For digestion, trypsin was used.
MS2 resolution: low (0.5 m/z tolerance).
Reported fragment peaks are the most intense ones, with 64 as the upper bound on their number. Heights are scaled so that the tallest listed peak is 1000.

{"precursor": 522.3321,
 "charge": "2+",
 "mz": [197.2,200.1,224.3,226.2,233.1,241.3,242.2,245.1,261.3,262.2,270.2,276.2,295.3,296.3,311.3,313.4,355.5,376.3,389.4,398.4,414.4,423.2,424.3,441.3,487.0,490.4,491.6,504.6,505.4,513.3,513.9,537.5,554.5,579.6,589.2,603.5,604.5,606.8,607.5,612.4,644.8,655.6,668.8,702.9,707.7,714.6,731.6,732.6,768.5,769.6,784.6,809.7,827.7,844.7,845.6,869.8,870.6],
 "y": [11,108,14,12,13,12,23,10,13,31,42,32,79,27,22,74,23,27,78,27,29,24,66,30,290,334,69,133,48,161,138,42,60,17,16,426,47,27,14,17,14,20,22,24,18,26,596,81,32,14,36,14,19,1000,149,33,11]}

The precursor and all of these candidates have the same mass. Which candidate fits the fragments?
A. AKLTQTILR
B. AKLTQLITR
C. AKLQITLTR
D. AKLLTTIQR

(C)

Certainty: near certain, 99%
Peak assignments: 200.1 is b2 | 276.2 is y2 | 295.3 is b3-H2O | 313.4 is b3 | 389.4 is y3 | 424.3 is b4-NH3 | 441.3 is b4 | 487.0 is y8²⁺ | 490.4 is y4 | 491.6 is y4 13C | 513.3 is p-H2O²⁺ | 537.5 is b5-NH3 | 554.5 is b5 | 603.5 is y5 | 604.5 is y5 13C | 655.6 is b6 | 714.6 is y6-NH3 | 731.6 is y6 | 732.6 is y6 13C | 768.5 is b7 | 769.6 is b7 13C | 844.7 is y7 | 845.6 is y7 13C | 869.8 is b8 | 870.6 is b8 13C